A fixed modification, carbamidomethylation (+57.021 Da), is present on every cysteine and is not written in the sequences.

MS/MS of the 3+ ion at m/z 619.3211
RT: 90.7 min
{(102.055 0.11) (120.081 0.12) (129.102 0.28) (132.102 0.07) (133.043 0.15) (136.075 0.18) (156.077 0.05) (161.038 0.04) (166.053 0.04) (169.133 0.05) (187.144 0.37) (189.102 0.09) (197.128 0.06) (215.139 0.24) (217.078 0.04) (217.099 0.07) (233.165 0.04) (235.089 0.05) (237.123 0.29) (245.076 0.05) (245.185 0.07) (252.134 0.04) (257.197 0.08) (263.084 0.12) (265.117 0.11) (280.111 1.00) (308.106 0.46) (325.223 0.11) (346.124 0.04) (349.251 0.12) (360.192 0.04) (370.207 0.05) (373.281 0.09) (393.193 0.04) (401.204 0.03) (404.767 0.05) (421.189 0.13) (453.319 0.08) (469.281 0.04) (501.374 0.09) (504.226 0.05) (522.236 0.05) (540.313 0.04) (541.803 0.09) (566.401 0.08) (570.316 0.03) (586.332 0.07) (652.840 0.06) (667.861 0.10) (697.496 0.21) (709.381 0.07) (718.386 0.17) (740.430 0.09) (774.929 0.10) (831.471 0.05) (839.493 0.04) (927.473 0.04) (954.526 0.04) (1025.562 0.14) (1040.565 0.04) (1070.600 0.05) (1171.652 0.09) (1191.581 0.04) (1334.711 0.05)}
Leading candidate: CFITYTDEEPVKKLL
Match probability: 0.99
Modified residues: only the fixed ones | Elemental formula: C85H134N18O26S | Calculated monoisotopic mass: 1854.9437 Da | Precursor error: -1.2 ppm | Cleavages seen: 10 of 14 | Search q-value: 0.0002 | Protein match: Heterogeneous nuclear ribonucleoprotein D-like (HNRNPDL, O14979) | Protein positions: 277-291
Annotation: [(102.055, "imm E"), (120.081, "imm F"), (132.102, "y1"), (133.043, "a1"), (136.075, "imm Y"), (169.133, "PV-CO internal"), (187.144, "y3++"), (197.128, "PV internal"), (215.139, "IT internal"), (237.123, "TY-CO internal"), (245.076, "DE internal"), (245.185, "y2"), (257.197, "KK internal"), (265.117, "TY internal"), (280.111, "a2"), (308.106, "b2"), (325.223, "PVK internal"), (346.124, "TDE internal"), (349.251, "y6++"), (373.281, "y3"), (393.193, "a3"), (404.767, "y7-H2O++"), (421.189, "b3"), (453.319, "PVKK internal"), (501.374, "y4"), (504.226, "b4-H2O"), (522.236, "b4"), (566.401, "PVKKL internal"), (586.332, "y10++"), (667.861, "y11++"), (697.496, "y6"), (709.381, "y12-H2O++"), (718.386, "y12++"), (774.929, "y13++"), (1070.600, "y9"), (1171.652, "y10"), (1334.711, "y11")]

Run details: The sample originates from Homo sapiens. Sample details: material: prefrontal cortex, sarkosyl-insoluble filament extract; clinical group: FTLD-TDP type C; extract: sarkosyl-insoluble, chymotrypsin digest; fraction: 4. Digestion enzyme: chymotrypsin. The fragmentation method was HCD, and the measurements were made on Q Exactive Plus.